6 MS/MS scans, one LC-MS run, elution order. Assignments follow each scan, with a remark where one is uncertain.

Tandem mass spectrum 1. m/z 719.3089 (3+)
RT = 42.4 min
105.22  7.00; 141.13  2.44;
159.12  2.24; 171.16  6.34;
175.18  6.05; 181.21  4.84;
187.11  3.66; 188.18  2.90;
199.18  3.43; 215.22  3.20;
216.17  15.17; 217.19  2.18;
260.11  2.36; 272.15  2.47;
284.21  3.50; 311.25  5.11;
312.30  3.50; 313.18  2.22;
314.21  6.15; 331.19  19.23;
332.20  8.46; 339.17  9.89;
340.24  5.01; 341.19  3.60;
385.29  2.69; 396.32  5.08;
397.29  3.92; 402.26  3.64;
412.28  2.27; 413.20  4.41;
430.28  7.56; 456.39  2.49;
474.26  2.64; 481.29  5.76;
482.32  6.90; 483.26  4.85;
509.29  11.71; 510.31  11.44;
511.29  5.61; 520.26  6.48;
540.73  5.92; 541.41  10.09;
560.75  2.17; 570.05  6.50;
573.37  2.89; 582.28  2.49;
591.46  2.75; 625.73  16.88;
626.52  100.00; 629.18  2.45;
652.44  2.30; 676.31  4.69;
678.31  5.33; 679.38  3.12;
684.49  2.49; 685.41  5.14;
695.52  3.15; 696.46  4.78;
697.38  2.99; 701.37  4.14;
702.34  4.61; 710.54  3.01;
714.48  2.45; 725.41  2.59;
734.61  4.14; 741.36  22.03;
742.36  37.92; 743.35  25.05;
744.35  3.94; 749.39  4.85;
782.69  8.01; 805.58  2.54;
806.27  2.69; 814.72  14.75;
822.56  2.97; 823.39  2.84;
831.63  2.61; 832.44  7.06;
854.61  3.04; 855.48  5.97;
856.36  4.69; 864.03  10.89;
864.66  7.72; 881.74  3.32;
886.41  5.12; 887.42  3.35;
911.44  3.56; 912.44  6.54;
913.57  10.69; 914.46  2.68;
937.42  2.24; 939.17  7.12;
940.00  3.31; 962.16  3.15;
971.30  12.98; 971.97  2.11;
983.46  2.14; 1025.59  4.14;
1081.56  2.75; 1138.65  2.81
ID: SQDVVC[+57.0215]VDDHN[+0.9840]HASAPM[+15.9949]TR
Confidence in the match: 85%
Chemical formula: C85H134N28O34S2
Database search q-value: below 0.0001
Fragment assignments:
m/z 331.19: b3
m/z 216.17: b2
m/z 814.72: y14^2
m/z 971.30: y17^2
m/z 864.03: y15^2
m/z 913.57: y16^2
m/z 430.28: b4
m/z 520.26: y4
m/z 175.18: y1
m/z 678.31: y6
m/z 749.39: y7
m/z 1138.65: y10
m/z 591.46: y5

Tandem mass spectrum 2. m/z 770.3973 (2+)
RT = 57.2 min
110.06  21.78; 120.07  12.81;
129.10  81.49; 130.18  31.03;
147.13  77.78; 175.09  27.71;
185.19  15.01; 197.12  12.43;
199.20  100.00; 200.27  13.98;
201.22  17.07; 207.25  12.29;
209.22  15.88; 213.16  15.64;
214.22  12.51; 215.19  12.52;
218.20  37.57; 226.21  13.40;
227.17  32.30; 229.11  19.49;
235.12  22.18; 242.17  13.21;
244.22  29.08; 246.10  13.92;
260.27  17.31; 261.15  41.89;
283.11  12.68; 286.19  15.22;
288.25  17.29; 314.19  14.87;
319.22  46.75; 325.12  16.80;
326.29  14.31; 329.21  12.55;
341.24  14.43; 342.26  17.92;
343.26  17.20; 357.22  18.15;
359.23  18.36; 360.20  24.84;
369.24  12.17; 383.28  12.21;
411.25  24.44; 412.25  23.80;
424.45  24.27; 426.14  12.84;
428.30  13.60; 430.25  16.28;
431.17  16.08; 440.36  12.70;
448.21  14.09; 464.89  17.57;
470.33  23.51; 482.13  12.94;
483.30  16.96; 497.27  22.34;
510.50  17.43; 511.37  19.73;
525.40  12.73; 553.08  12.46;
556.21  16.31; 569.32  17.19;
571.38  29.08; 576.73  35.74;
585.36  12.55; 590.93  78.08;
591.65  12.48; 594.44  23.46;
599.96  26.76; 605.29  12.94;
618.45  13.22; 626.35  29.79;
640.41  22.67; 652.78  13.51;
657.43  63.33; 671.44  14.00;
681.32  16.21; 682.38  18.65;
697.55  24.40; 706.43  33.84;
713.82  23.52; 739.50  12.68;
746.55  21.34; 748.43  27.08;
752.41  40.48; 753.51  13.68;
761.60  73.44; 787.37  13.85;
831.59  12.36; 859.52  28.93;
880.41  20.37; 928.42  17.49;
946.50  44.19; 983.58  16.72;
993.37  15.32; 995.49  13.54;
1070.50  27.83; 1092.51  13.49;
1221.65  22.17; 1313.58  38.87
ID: no reliable match

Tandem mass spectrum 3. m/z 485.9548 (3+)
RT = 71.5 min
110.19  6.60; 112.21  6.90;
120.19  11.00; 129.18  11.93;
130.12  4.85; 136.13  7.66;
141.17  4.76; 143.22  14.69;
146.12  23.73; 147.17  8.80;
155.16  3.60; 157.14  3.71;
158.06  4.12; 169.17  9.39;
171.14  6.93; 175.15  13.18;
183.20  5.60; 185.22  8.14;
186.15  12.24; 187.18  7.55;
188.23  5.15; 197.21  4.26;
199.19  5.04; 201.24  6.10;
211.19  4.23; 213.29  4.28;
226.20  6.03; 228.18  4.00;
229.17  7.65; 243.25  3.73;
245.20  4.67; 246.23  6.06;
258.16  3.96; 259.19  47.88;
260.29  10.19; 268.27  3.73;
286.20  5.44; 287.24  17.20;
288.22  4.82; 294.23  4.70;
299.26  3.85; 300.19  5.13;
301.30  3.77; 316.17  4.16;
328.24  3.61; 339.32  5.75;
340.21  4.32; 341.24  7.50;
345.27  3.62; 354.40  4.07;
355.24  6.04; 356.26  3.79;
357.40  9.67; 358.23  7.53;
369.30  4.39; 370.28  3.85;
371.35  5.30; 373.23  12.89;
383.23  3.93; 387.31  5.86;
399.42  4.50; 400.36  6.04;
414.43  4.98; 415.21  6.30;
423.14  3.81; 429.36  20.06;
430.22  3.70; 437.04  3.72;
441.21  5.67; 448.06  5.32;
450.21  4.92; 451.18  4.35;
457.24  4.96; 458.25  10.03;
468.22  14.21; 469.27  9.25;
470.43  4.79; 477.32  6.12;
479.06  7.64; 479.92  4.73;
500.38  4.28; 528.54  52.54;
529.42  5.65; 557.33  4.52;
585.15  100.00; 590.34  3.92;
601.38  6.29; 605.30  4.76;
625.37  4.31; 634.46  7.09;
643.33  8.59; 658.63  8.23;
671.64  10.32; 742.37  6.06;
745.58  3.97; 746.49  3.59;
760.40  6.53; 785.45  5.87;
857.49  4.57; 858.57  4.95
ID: ADVIVVGLIGERGR as its M+2 isotope
Confidence in the match: 99%
Chemical formula: C63H112N20O19
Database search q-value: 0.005
Fragment assignments:
m/z 585.15: y11^2
m/z 528.54: y10^2
m/z 259.19: y4^2
m/z 429.36: y8^2
m/z 175.15: y1
m/z 169.17: b2-H2O
m/z 286.20: b3
m/z 857.49: y8

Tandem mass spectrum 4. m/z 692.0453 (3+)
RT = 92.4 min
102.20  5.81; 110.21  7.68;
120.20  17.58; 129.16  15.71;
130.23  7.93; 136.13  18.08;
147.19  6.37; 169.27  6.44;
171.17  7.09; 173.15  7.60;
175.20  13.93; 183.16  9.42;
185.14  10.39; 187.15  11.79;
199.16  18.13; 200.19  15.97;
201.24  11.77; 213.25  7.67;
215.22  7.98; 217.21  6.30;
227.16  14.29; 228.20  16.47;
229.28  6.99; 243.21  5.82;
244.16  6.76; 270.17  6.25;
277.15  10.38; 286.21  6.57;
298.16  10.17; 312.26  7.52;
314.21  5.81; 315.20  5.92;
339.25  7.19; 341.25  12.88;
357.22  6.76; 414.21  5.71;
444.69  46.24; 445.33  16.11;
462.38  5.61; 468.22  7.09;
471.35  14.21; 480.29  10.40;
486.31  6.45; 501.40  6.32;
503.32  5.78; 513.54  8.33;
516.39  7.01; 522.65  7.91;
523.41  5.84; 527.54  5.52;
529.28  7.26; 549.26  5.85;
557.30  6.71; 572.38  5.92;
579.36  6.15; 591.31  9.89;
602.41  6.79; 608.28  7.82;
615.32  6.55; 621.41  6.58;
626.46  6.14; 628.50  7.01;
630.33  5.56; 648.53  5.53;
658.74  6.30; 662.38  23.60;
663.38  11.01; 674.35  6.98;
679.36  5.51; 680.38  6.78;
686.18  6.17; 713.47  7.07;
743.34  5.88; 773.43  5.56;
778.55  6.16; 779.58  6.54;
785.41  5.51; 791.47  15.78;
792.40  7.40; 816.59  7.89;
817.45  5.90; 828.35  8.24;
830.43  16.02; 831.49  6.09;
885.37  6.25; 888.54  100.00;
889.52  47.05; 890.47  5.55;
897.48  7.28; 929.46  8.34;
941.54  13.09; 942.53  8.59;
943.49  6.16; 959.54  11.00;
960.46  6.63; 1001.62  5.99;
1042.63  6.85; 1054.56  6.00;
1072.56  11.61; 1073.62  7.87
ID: LDKGETVESLIPEAFAVVR as its M+1 isotope
Confidence in the match: 75%
Other possibilities: IEKGESVESLIPEAFAVVR as its M+1 isotope (25%)
The evidence is split between these peptides.
Fragment assignments (first sequence):
m/z 888.54: y8
m/z 889.52: y8+i
m/z 444.69: y8^2
m/z 662.38: y6
m/z 120.20: immonium F
m/z 830.43: y15^2
m/z 791.47: y7
m/z 471.35: b9-H2O^2
m/z 175.20: y1
m/z 187.15: y3^2
m/z 1072.56: b10
m/z 663.38: y6+i
m/z 959.54: b9
m/z 480.29: b9^2
m/z 591.31: y5
m/z 1073.62: b10+i
m/z 792.40: y7+i
m/z 339.25: b3-H2O
m/z 357.22: b3
m/z 960.46: b9+i
m/z 501.40: y9^2
m/z 1054.56: b10-H2O
m/z 1001.62: y9
m/z 743.34: b7
m/z 414.21: b4
m/z 773.43: y7-H2O

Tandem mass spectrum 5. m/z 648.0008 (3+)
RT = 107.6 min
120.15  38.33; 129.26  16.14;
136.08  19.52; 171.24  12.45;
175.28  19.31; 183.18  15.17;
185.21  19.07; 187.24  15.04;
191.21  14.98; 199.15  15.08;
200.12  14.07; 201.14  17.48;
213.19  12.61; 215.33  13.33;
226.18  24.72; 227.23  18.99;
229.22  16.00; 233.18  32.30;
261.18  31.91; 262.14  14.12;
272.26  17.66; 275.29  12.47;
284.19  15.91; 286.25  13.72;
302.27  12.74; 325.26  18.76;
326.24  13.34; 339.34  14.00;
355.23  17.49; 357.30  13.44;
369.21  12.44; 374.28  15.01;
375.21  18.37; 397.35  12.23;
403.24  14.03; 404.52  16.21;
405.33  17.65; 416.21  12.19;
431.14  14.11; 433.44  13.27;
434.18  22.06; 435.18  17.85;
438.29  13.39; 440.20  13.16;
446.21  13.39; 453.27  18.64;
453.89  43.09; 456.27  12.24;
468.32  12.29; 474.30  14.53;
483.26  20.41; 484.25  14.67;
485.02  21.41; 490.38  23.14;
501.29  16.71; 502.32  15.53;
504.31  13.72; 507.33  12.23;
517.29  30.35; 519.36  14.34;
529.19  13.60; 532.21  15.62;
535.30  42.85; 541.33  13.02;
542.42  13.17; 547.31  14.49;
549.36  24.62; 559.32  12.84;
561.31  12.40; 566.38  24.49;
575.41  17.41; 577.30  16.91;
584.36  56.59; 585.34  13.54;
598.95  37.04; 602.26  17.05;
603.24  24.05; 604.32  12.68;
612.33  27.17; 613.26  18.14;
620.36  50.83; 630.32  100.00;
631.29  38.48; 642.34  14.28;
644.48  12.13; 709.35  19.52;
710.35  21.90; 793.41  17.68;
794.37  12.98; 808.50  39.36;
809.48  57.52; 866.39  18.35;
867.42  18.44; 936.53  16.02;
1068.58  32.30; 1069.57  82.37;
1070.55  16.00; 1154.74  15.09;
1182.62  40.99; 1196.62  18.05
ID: [+26.0157]-AADAPASAGLGC[+57.0215]QSRKTVR
Confidence in the match: 40%
Fragment assignments:
m/z 598.95: b13^2
m/z 1068.58: b12
m/z 434.18: b5-H2O
m/z 710.35: y13^2
m/z 175.28: y1
m/z 375.21: y3
m/z 1196.62: b13
m/z 355.23: b4
m/z 284.19: b3

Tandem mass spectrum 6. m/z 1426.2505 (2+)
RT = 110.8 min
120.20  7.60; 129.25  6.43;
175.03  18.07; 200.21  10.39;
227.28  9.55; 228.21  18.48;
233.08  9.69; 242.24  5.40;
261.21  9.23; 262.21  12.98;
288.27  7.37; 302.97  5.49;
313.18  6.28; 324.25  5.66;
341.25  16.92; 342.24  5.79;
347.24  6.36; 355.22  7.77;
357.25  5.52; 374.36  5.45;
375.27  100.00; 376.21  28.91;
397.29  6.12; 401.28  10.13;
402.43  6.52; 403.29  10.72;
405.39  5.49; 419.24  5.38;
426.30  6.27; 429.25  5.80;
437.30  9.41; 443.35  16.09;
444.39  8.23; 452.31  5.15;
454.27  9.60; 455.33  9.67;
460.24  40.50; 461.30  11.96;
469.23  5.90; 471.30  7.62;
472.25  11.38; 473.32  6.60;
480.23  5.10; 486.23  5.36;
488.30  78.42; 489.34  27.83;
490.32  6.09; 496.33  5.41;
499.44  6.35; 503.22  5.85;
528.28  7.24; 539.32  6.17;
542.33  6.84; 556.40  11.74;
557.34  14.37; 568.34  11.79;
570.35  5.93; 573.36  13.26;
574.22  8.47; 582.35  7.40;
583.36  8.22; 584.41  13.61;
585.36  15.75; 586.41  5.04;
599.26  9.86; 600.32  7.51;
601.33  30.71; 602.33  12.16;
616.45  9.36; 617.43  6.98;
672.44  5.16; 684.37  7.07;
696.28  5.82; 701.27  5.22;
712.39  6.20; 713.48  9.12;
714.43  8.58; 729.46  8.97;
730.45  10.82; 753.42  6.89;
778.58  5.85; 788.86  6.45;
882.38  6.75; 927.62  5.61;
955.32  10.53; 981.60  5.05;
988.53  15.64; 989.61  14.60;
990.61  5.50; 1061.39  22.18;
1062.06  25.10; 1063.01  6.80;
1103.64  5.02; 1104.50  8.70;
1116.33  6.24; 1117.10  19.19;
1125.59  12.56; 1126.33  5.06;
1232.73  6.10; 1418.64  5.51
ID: LFNLIQPDIAC[+57.0215]FGEKDFQ[+0.9840]QLALIR as its M+1 isotope
Confidence in the match: 50%
Other possibilities: LFNLIQPDIAC[+57.0215]FGEKDFQQ[+0.9840]LALIR as its M+1 isotope (35%)
Fragment assignments (first sequence):
m/z 375.27: b3
m/z 488.30: b4
m/z 460.24: a4
m/z 601.33: b5
m/z 376.21: b3+i
m/z 489.34: b4+i
m/z 175.03: y1
m/z 585.36: y5
m/z 584.41: b5-NH3
m/z 573.36: a5
m/z 1125.59: b10
m/z 602.33: b5+i
m/z 568.34: y5-NH3
m/z 472.25: y4
m/z 401.28: y3
m/z 233.08: a2
m/z 455.33: y4-NH3
m/z 454.27: y4-H2O
m/z 261.21: b2
m/z 713.48: y6
m/z 729.46: b6
m/z 1104.50: y9
m/z 583.36: b5-H2O
m/z 471.30: b4-NH3
m/z 288.27: y2
m/z 347.24: a3
m/z 712.39: b6-NH3
m/z 1232.73: y10
m/z 357.25: b3-H2O
m/z 1418.64: y12
m/z 586.41: y5+i

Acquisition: Recorded for this sample: organism: Salmonella enterica serovar Typhimurium; material: cells; medium: M9CA medium with glucose. Protease: trypsin. Data were collected on Orbitrap Fusion Lumos. Fragment m/z values are accurate only to about 0.5.